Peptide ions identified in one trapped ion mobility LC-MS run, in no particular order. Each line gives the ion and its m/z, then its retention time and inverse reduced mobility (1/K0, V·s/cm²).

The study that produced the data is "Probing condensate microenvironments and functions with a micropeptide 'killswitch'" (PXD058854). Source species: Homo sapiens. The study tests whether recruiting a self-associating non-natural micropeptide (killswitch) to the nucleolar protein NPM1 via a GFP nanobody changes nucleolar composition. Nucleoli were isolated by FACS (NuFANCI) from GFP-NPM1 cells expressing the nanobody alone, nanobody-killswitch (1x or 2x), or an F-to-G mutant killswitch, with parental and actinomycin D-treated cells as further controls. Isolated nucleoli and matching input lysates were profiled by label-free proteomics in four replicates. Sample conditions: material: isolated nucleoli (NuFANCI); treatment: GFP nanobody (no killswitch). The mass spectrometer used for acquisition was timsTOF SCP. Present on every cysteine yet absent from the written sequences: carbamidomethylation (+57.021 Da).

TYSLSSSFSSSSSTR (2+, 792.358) RT 26.9 min; 1/K0 = 1.033
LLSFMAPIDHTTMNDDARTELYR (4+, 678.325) RT 44.0 min; 1/K0 = 0.915
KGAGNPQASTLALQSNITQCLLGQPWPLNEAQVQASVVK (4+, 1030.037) RT 57.9 min; 1/K0 = 1.014
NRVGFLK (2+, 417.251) RT 17.9 min; 1/K0 = 0.758
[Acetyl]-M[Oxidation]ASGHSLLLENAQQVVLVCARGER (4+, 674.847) RT 45.3 min; 1/K0 = 0.936
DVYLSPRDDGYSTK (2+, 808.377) RT 22.5 min; 1/K0 = 1.052
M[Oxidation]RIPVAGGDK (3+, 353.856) RT 20.0 min; 1/K0 = 0.660
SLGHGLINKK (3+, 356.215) RT 13.1 min; 1/K0 = 0.674
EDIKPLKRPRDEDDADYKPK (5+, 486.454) RT 14.0 min; 1/K0 = 0.799
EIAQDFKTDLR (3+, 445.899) RT 26.7 min; 1/K0 = 0.787
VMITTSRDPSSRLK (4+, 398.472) RT 17.4 min; 1/K0 = 0.722
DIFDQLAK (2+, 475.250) RT 39.3 min; 1/K0 = 0.802
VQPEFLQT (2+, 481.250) RT 34.6 min; 1/K0 = 0.803
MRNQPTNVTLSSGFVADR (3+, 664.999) RT 30.4 min; 1/K0 = 0.842
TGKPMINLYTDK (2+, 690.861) RT 26.5 min; 1/K0 = 0.972
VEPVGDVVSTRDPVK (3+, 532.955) RT 26.1 min; 1/K0 = 0.817
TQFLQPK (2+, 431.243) RT 19.6 min; 1/K0 = 0.773
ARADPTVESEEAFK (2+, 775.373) RT 19.8 min; 1/K0 = 1.016
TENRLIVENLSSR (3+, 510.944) RT 27.5 min; 1/K0 = 0.763
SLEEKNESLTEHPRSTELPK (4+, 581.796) RT 18.2 min; 1/K0 = 0.872
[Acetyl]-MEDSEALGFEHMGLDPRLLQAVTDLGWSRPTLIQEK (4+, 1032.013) RT 62.6 min; 1/K0 = 1.157
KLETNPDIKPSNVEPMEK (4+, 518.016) RT 23.8 min; 1/K0 = 0.827
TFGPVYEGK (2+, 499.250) RT 23.2 min; 1/K0 = 0.813
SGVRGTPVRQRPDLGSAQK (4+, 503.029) RT 13.2 min; 1/K0 = 0.839